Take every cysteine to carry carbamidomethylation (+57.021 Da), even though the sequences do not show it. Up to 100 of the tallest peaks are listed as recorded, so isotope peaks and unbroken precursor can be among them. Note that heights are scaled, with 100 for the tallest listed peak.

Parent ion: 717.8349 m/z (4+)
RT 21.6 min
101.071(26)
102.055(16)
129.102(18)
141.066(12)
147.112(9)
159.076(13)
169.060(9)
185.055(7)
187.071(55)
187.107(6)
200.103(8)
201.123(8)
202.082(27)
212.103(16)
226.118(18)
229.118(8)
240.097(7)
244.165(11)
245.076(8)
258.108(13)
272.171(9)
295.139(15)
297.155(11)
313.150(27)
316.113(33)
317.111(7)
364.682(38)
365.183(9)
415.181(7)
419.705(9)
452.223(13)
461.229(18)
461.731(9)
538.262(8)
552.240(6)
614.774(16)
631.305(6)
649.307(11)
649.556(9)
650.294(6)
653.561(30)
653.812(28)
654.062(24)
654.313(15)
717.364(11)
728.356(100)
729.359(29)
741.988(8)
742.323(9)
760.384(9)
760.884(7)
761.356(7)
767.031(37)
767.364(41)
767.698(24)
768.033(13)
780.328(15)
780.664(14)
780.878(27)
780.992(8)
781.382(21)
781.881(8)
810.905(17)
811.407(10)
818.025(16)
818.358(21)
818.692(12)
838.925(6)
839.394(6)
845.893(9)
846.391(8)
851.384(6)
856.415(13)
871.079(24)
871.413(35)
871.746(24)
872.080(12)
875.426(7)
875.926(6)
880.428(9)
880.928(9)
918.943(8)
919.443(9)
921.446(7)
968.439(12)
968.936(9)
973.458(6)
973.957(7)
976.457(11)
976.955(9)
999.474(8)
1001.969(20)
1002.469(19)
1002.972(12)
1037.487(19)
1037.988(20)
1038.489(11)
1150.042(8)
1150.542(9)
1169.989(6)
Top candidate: EGAPGGTPQAGGEAQPARAEN[+0.9840]EKDATTEK (prob. 90%)
Modified residues: deamidation on N21
Formula: C116H186N36O49
Precursor mass error: -2.2 ppm
Intensity explained: 57%
Bonds covered: 10 of 28
Source protein: Ryanodine receptor 1 (RYR1, P21817)
Location: 1354-1382
Species: Homo sapiens
Measured neutral mass: 2867.310 Da
Fragment matches:
147.112 y_1
921.446 y_8
461.229 y_8^2
780.878 y_14^2
880.428 y_16^2
973.458 y_18^2
649.307 y_18^3
1001.969 y_19^2
1037.487 y_20^2
1150.042 y_22^2
767.031 y_22^3
871.079 y_26^3
653.561 y_26^4
187.071 b_2
258.108 b_3
129.102 y_1-H2O
452.223 y_8-H2O^2
169.060 b_2-H2O
240.097 b_3-H2O
552.240 b_7-H2O
102.055 a_1
159.076 a_2
212.103 internal-PGG
226.118 internal-GAP
297.155 internal-PQA
313.150 internal-PGGT
316.113 internal-AEN[+0.9840]
538.262 internal-PGGTPQ
101.071 Imm-Q
461.731 y_8^2 iso1
653.812 y_26^4 iso1
654.062 y_26^4 iso2
654.313 y_26^4 iso3
767.364 y_22^3 iso1
767.698 y_22^3 iso2
768.033 y_22^3 iso3
781.382 y_14^2 iso1
781.881 y_14^2 iso2
871.413 y_26^3 iso1
871.746 y_26^3 iso2
872.080 y_26^3 iso3
880.928 y_16^2 iso1
973.957 y_18^2 iso1
1002.469 y_19^2 iso1
1002.972 y_19^2 iso2
1037.988 y_20^2 iso1
1038.489 y_20^2 iso2
1150.542 y_22^2 iso1

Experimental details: The origin of the sample is Homo sapiens. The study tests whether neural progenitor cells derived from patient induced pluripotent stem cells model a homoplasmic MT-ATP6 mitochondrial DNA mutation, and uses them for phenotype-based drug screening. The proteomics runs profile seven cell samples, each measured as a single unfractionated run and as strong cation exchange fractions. Proteolysis was carried out with trypsin. Ion dissociation was performed by HCD.